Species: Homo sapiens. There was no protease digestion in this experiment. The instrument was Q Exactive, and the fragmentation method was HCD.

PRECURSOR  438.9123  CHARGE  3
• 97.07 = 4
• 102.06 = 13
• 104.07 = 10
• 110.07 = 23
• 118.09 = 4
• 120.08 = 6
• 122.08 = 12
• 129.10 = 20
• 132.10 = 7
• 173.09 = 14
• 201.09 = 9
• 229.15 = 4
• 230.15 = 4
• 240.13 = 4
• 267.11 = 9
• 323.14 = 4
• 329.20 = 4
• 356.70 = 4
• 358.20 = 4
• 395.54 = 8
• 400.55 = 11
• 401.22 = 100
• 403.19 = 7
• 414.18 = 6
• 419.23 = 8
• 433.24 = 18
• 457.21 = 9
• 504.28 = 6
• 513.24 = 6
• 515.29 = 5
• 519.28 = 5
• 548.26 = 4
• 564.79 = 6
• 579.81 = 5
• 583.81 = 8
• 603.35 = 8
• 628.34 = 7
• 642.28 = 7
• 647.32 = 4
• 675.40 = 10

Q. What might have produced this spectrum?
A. REGNVRVSREL (0.99)

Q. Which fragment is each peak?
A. 132.10: y1, 504.28: y4, 603.35: y5, 515.29: y9^2+, 579.81: y10^2+, 457.21: b4, 356.70: b6^2+, 519.28: b9-NH3^2+, 583.81: b10-NH3^2+, 433.24: precursor-NH3^3+, 102.06: imm(E)
Likely co-fragmented peptide: HEFVEEKTKVA (3+), giving 267.11: b2, 414.18: b3, 513.24: b4, 642.28: b5, 675.40: y6